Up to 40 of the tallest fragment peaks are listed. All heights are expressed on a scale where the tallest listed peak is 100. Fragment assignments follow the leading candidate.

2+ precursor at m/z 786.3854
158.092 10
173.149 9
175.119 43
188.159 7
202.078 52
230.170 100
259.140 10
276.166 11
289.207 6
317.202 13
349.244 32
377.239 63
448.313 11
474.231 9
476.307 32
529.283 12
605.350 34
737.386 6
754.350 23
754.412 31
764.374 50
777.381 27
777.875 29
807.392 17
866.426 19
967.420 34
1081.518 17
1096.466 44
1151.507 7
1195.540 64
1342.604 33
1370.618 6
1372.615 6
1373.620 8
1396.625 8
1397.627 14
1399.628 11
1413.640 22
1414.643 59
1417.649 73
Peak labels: 175.119 y1 +R | 276.166 y2 +T | 807.392 y7 | 967.420 y8 +C(+57.02) | 1096.466 y9 +E | 377.239 b1 +(+229.16)-F | 476.307 b2 +V | 605.350 b3 +E | 866.426 b5 +C(+57.02)T | 1081.518 b7 +TN | 158.092 y1-NH3 | 259.140 y2-NH3 | 474.231 y4-NH3 | 349.244 a1 | 448.313 a2 | 777.381 precursor-H2O^2 | 777.875 precursor-NH3^2 | 230.170 intact tag
First choice: (+229.16)-FVEC(+57.02)TTNNTTR
P(correct): 99%
Mods: a TMT 6/10/11-plex tag on the N-terminus and carbamidomethylation on C4
Molecular formula: C62[13C]4H107N18[15N]O23S
Calculated mass: 1570.7612 Da
Error: -3.2 ppm
Measured neutral mass: 1570.756 Da

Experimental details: Species sampled: Chryseobacterium sp. P567. Sample conditions: strain: WX1; material: cells; time: 24 h; medium: doxycycline degradation medium. Cleaved with trypsin. Mass spectrometer: Orbitrap Exploris 480. Fragmentation method: HCD.